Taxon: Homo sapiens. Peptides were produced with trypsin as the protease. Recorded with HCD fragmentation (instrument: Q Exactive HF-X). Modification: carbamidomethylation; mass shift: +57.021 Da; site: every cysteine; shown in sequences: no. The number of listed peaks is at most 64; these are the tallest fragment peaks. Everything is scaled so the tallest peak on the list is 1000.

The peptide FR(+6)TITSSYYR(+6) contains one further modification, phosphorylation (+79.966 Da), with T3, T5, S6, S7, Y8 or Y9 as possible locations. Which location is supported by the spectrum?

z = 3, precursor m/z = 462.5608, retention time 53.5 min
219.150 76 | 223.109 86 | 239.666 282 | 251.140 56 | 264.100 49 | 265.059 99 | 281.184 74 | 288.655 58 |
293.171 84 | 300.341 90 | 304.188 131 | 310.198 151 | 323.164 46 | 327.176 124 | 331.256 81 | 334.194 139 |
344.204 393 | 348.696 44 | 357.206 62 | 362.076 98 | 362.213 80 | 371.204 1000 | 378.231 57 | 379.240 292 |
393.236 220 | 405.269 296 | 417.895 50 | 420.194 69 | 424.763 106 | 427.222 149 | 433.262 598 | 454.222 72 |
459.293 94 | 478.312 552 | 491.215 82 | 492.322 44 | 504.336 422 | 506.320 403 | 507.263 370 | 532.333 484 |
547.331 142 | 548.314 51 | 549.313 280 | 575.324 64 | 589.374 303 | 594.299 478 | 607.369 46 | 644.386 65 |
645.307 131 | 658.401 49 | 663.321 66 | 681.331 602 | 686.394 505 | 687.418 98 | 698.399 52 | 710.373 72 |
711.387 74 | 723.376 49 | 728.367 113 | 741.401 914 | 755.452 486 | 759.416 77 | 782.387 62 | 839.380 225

Modified at T3: FR(+6)T(ph)ITSSYYR(+6). b3 at 491.215 and y6 at 782.387 can be matched with the modification on T3, but not with it on T5. b3 at 491.215, y5 at 681.331 and y6 at 782.387 can be matched with the modification on T3, but not with it on S6. b3 at 491.215, y4 at 594.299 and y5 at 681.331 can be matched with the modification on T3, but not with it on S7.

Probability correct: 0.98
Ions assigned: b2-17 at 293.171; b5-98^2+ at 304.188; b2 at 310.198; y2-17 at 327.176; y2 at 344.204; b3-98 at 393.236; b3 at 491.215; b4-98 at 506.320; y3 at 507.263; y4 at 594.299; b5-98 at 607.369; y5-18 at 663.321; y5 at 681.331; y6 at 782.387